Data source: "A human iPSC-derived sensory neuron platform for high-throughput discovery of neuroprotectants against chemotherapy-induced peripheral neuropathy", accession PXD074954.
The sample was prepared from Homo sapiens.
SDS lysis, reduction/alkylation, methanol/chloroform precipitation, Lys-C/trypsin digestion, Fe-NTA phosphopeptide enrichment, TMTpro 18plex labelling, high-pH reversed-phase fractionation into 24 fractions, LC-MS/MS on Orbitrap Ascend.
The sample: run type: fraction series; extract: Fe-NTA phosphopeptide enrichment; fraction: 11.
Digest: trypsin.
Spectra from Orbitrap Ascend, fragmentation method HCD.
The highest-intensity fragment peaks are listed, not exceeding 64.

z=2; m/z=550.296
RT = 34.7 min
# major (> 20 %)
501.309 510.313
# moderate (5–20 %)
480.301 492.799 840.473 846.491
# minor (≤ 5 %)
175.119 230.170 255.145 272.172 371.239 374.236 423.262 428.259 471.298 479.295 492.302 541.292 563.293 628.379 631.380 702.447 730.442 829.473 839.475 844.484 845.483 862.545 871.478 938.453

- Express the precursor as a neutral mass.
  The calculation (m/z − 1.00728) × 2 returns 1098.577 Da.

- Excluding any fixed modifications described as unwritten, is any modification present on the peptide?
  Yes, report a TMTpro tag on the N-terminus and phosphorylation on S1.

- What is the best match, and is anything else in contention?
  (tmtpro)-S(ph)VTGVPR, 98%

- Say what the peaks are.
  y1 at 175.119, y2 at 272.172, y3 at 371.239, y4 at 428.259, y6 at 628.379, y2-NH3 at 255.145, b5-H3PO4 at 730.442, p-H3PO4++ at 501.309, p-H2O++ at 541.292

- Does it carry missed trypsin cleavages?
  The peptide contains none.

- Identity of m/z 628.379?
  The ion observed at m/z 628.379 is y6. It represents the last 6 residues (VTGVPR), charge 1+.

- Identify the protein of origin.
  Protein phosphatase 1J (PPM1J, Q5JR12), residues 135 to 141.

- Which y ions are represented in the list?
  y1, y2, y3, y4 and y6.